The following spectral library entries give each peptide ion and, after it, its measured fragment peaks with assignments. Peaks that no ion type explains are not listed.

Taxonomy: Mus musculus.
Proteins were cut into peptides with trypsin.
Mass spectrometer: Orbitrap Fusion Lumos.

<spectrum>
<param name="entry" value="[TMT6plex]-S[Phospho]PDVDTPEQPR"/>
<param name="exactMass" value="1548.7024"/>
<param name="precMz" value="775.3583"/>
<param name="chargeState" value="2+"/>
<mzs>175.1188 230.1701 255.1451 272.1717 355.1613 397.1687 400.2304 511.2708 609.2483 626.3261 725.3672 726.3701 766.3533 823.3440 842.4001 906.3806 941.4686 1153.5483</mzs>
<intensities>6 44 14 13 8 36 17 8 11 17 14 100 10 17 11 8 30 50</intensities>
<assignment>"y1" "intact tag" "y2-17" "y2" "internal-PEQ" "b1" "y3" "b3-98" "b3" "y5" "b5-98" "precursor-98^2" "precursor-18^2" "b5" "y7" "b6-18" "y8" "y10"</assignment>
</spectrum>
Est. probability: 0.99

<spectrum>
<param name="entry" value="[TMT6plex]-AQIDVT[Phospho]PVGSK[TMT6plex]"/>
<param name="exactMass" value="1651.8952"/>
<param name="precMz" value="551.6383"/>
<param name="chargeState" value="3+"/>
<mzs>169.1335 197.1283 230.1702 273.2124 301.2073 358.7288 376.2758 400.2474 429.2659 463.3078 502.3167 514.3555 518.9798 520.3292 542.3499 619.3975 629.3821 657.3765 716.4501 756.4451 799.4872 839.4816</mzs>
<intensities>21 4 21 4 7 10 15 12 24 14 5 4 14 100 16 31 6 71 21 14 5 48</intensities>
<assignment>"internal-PV-28" "internal-PV" "intact tag" "a1" "b1" "y5^2" "y1" "y6-98^2" "b2" "y2" "y3-18" "a3" "precursor-98^3" "y3" "b3" "y4" "a4" "b4" "y5" "b5" "y6-98" "b6-98"</assignment>
</spectrum>
Est. probability: 0.99

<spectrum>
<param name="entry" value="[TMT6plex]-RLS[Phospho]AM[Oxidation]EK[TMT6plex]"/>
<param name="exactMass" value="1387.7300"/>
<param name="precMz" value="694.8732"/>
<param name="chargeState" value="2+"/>
<mzs>230.1702 376.2758 386.2715 499.3557 568.3767 645.8838 659.3925 662.8730 685.8668 723.3912 905.4957</mzs>
<intensities>10 4 5 2 6 100 4 23 2 2 2</intensities>
<assignment>"intact tag" "y1" "b1" "b2" "b3-98" "precursor-98^2" "y4-64" "precursor-64^2" "precursor-18^2" "y4" "y6-98"</assignment>
</spectrum>
Est. probability: 0.98